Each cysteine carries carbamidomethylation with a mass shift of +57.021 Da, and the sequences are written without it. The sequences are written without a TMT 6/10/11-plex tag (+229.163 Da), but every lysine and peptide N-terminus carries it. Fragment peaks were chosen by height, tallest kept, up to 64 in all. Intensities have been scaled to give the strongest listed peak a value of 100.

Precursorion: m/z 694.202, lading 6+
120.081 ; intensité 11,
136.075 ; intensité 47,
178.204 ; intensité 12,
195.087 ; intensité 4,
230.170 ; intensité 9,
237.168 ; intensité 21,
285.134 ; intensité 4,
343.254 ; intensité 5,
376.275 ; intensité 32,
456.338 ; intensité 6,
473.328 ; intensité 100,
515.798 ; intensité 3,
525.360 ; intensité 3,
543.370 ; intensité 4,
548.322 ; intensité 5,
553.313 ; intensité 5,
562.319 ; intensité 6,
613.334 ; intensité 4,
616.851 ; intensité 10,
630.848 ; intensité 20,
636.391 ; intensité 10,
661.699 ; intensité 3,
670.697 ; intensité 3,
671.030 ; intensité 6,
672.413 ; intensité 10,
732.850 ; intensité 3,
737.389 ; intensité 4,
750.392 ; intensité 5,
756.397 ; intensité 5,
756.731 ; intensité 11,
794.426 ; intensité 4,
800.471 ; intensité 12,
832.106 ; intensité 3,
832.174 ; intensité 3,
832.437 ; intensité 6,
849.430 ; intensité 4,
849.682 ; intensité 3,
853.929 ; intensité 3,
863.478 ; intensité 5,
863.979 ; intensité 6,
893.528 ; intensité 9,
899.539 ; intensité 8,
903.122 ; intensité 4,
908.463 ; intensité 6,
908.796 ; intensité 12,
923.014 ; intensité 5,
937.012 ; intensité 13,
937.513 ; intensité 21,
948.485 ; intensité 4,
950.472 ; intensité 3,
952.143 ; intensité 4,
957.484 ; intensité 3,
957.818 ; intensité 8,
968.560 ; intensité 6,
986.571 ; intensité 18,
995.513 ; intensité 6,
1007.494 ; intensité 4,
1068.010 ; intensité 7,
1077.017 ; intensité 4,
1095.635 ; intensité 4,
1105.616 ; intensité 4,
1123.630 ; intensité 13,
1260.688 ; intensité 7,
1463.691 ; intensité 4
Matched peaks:
y1 +K	376.275
y2 +P	473.328
y2 2+	237.168
y3 +Y	636.391
y6 +GSI	893.528
y7 2+ +H	515.798
b1 +L	343.254
b2 +I	456.338
b3 +S	543.370
b4 +E	672.413
b5 +Q	800.471
b6 +V	899.539
b7 +S	986.571
b8 +H	1123.630
b8 2+	562.319
b9 +H	1260.688
b9 2+	630.848
b14 2+	863.478
b15 2+ +F	937.012
b16 3+ +H	670.697
b18 3+ +AE	737.389
b19 3+ +G	756.397
b21 3+ +LN	832.106
b23 3+ +ND	908.463
b24 3+ +F	957.484
b3-H2O	525.360
b7-H2O	968.560
b8-H2O	1105.616
b8-H2O 2+	553.313
a8	1095.635
internal-HG	195.087
internal-FH	285.134
internal-PPISAF	613.334
immonium F	120.081
immonium Y	136.075
cleaved tag	230.170
b16 3+ M+1	671.030
b19 3+ M+1	756.731
b21 3+ M+1	832.437
b14 2+ M+1	863.979
b23 3+ M+1	908.796
b15 2+ M+1	937.513
b24 3+ M+1	957.818
Candidate: LISEQVSHHPPISAFHAEGLNNDFIFHGSIYPK
Estimated confidence: very strong, 99%
Molecular formula: C187[13C]8H289N47[15N]2O52
Share of listed intensity explained: 83%
Backbone bonds with an ion: 22 of 32
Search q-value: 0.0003
Observed mass: 4159.168 Da

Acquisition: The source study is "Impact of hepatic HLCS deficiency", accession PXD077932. The sample material stems from Mus musculus. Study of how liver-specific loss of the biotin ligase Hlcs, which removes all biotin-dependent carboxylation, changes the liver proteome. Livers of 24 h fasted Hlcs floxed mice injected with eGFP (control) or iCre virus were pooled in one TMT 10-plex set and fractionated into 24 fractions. Conditions of this sample: run type: fraction series; material: liver; genotype: Hlcs floxed; time: 24 h fasted; tmt mix: eGFP-injected control and iCre-injected Hlcs liver knockout; fraction: 10. Enzyme: trypsin. Fragmentation by HCD; spectra measured on Orbitrap Fusion Lumos.